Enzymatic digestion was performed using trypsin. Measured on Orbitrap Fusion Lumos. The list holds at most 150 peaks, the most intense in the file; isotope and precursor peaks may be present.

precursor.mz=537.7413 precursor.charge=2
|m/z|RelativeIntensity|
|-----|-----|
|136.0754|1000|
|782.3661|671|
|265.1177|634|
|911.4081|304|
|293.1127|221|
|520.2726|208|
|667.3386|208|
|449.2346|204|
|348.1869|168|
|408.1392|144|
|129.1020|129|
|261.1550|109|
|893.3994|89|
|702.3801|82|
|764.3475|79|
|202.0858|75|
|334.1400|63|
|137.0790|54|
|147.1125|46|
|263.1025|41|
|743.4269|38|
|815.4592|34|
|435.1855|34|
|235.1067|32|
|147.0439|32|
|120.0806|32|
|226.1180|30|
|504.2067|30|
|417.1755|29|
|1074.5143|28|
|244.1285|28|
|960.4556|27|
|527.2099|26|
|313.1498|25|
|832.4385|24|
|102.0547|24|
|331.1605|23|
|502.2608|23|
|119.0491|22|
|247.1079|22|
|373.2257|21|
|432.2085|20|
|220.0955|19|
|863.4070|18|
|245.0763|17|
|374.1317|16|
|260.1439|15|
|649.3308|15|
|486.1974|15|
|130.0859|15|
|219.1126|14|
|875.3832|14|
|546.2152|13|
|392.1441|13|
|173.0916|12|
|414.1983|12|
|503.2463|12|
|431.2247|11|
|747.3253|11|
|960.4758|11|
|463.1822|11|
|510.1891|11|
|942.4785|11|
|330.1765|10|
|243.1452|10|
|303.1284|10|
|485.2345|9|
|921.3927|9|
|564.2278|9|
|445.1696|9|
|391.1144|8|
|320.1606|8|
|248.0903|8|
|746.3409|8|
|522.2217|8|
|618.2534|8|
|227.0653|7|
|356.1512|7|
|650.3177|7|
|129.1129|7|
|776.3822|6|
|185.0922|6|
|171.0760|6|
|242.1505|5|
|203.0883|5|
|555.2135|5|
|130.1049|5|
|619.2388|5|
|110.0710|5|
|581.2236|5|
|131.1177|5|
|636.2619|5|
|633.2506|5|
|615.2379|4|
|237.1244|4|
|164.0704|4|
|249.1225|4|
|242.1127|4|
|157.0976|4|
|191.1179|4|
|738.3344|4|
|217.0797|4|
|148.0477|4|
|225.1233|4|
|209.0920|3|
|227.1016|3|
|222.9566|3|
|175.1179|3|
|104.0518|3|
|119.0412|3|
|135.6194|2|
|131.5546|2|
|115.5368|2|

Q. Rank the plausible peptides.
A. YEDFATSNK [99%]

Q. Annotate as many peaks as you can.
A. imm. E 102.0547, imm. F 120.0806, y1-18 129.1020, y1-17 130.0859, y1-18 13C 130.1049, imm. Y 136.0754, imm. Y 13C 137.0790, y1 147.1125, internal-AT 173.0916, internal-FA-28 191.1179, internal-ED-28 217.0797, internal-FA 219.1126, y4^2+ 225.1233, internal-ED-18 227.0653, internal-DF-28 235.1067, y2-18 243.1452, y2-17 244.1285, internal-ED 245.0763, y2 261.1550, internal-DF 263.1025, a2 265.1177, b2 293.1127, internal-TSN 303.1284, internal-FAT 320.1606, y3-18 330.1765, y3-17 331.1605, internal-DFA 334.1400, y3 348.1869, internal-EDF-18 374.1317, internal-EDF 392.1441, b3 408.1392, y4-18 431.2247, y4-17 432.2085, internal-DFAT 435.1855, y4 449.2346, internal-EDFA 463.1822, y5-18 502.2608, y5-17 503.2463, y5 520.2726, y6-18 649.3308, y6-17 650.3177, y6 667.3386, y7 782.3661, y8-18 893.3994, y8 911.4081

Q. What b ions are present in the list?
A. b2 and b3.

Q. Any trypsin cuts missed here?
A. The peptide contains none.

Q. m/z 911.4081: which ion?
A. m/z 911.4081 is identified as y8, representing the last 8 residues (EDFATSNK), charge 1+.

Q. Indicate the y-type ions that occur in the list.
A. y1, y2, y3, y4, y5, y6, y7 and y8.